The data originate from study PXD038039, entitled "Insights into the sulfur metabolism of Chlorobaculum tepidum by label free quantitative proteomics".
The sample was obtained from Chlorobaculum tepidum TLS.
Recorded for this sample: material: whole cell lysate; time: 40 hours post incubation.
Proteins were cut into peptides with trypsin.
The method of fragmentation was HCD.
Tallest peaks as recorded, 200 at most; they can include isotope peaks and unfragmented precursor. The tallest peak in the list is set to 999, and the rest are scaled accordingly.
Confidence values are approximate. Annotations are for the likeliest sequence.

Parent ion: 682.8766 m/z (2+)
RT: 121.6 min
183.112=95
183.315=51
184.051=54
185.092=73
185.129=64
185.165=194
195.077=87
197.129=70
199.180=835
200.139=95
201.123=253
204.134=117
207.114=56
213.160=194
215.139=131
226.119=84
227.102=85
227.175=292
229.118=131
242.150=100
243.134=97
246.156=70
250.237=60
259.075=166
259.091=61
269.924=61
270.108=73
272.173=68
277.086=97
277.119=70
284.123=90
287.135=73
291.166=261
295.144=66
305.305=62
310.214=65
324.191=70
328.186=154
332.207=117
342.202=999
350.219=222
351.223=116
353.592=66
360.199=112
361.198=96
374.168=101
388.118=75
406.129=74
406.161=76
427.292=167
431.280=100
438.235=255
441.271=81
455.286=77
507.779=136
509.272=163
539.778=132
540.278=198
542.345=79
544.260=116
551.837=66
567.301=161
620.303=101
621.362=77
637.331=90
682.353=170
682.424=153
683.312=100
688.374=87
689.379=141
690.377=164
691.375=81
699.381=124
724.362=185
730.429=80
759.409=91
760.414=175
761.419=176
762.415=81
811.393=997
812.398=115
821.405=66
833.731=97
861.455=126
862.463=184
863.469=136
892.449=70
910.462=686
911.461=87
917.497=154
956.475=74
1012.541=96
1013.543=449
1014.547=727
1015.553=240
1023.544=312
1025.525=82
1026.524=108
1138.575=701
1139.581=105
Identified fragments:
mz,ion
204.134,y_2
291.166,y_3
438.235,y_4
509.272,y_5
637.331,y_6
724.362,y_7
811.393,y_8
910.462,y_9
1023.544,y_10
1138.575,y_11
227.175,b_2
342.202,b_3
455.286,b_4
620.303,y_6-NH3
892.449,y_9-H2O
324.191,b_3-H2O
199.180,a_2
427.292,a_4
185.165,IV-CO internal
201.123,LD-CO internal
213.160,IV internal
229.118,LD internal
287.135,SQA internal
328.186,DIV internal
374.168,SSQA internal
441.271,LDIV internal
812.398,y_8 iso1
911.461,y_9 iso1
1139.581,y_11 iso1
Proposed sequence: ILDIVSSQAFSGK
Reliability: 99%
Calculated monoisotopic mass: 1363.7347 Da
Precursor mass error: +2.9 ppm
Share of listed intensity explained: 49%
Protein: ABC transporter permease (CT0258, Q8KFR4)
Taxon: Chlorobaculum tepidum